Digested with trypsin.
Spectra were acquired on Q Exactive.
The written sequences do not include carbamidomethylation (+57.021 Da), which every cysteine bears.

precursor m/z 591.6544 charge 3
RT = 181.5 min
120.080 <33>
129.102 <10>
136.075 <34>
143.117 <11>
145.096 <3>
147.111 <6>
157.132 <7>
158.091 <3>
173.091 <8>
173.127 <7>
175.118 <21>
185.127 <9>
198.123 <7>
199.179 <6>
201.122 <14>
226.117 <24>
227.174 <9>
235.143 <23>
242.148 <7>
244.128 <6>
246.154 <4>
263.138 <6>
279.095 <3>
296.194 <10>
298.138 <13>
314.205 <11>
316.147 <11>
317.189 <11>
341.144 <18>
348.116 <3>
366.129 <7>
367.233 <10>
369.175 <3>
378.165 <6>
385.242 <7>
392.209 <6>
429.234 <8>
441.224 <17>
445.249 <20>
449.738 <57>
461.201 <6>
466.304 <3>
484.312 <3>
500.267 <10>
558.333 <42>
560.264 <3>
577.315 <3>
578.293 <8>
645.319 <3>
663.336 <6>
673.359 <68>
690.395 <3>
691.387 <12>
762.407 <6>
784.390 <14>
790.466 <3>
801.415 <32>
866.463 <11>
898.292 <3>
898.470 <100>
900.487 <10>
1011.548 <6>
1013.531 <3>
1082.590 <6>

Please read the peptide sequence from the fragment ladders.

The 3+ precursor at m/z 591.6544 corresponds to a neutral mass of 1771.941 Da.

Stepping through the y ions from the C-terminus, beginning from water plus a proton (19.018):
y1 175.118: +156.100 = R
y2 246.154: +71.036 = A
y3 317.189: +71.035 = A
y4 445.249: +128.060 = Q
y5 558.333: +113.084 = L/I
y6 673.359: +115.026 = D
y7 801.415: +128.056 = Q
y8 898.470: +97.055 = P
y9 1011.548: +113.078 = L/I
y10 1082.590: +71.042 = A
Remainder from the last y ion to MH+: 690.36 = an unread stretch

b series read N-terminus first; origin at a proton (1.007):
b2 263.138: +262.131 = a gap, perhaps V + Y
b3 378.165: +115.027 = D

Joining the ladders at b 378.165 and y 1082.590: 313.20 = an unread stretch

Partial sequence: <262.131>D<313.20>ALPQDLQAAR. Each L may be isoleucine.

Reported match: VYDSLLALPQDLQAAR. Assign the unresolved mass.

262.131: VY, 262.132 by calculation
313.20: SLL, 313.200 by calculation
The peptide's calculated mass is 1771.947 Da.

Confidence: secure
Peak annotations: y1+ +R at 175.12, y2+ +A at 246.15, y3+ +A at 317.19, y4+ +Q at 445.25, y5+ +L at 558.33, y6+ +D at 673.36, y7+ +Q at 801.42, y8+ +P at 898.47, y8++ at 449.74, y9+ +L at 1011.55, y10+ +A at 1082.59, b2+ +VY at 263.14, b3+ +D at 378.17, y1-NH3+ at 158.09, y7-NH3+ at 784.39, y7-H2O++ at 392.21, y8-NH3++ at 441.22, b5-H2O+ at 560.26, a2+ at 235.14, LA-CO internal at 157.13, SL-CO internal at 173.13, LA internal at 185.13, PQ-CO internal at 198.12, LL-CO internal at 199.18, SL internal at 201.12, PQ internal at 226.12, LL internal at 227.17, LQ internal at 242.15, YD internal at 279.10, SLL-H2O internal at 296.19, DSL-H2O internal at 298.14, SLL internal at 314.21, DSL internal at 316.15, PQD internal at 341.14, YDS-H2O internal at 348.12, YDS internal at 366.13, SLLA internal at 385.24, DSLL internal at 429.23, immonium Y at 136.08